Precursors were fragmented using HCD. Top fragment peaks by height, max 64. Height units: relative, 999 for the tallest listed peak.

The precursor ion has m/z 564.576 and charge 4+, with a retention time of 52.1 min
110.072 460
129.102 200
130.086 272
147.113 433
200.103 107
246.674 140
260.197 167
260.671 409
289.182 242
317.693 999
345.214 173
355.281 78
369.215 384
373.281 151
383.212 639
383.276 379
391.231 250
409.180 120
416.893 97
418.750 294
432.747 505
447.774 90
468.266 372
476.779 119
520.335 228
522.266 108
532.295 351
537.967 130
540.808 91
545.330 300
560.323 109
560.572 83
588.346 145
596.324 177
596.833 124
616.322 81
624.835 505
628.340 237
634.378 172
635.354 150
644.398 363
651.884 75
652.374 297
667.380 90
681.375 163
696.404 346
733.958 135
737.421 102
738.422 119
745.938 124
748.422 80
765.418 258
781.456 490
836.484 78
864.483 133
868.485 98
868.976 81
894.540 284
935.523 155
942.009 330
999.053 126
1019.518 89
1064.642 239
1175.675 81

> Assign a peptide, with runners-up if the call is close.
RILHGGMVAQQGLLHVGDIIK, probability 99%

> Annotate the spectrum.
- 147.113: y1
- 260.197: y2
- 373.281: y3
- 545.330: y5
- 644.398: y6
- 781.456: y7
- 391.231: y7++
- 894.540: y8
- 447.774: y8++
- 1064.642: y10
- 696.404: y13++
- 745.938: y14++
- 868.485: y17++
- 383.276: b3
- 520.335: b4
- 260.671: b4++
- 289.182: b5++
- 634.378: b6
- 317.693: b6++
- 765.418: b7
- 383.212: b7++
- 864.483: b8
- 432.747: b8++
- 935.523: b9
- 468.266: b9++
- 532.295: b10++
- 596.324: b11++
- 624.835: b12++
- 416.893: b12+++
- 681.375: b13++
- 537.967: b15+++
- 942.009: b18++
- 628.340: b18+++
- 129.102: y1-H2O
- 130.086: y1-NH3
- 1175.675: y11-NH3
- 588.346: y11-NH3++
- 651.884: y12-H2O++
- 652.374: y12-NH3++
- 737.421: y14-NH3++
- 616.322: b12-NH3++
- 355.281: a3
- 200.103: int. AQ
- 409.180: int. HVGD
- 110.072: immonium H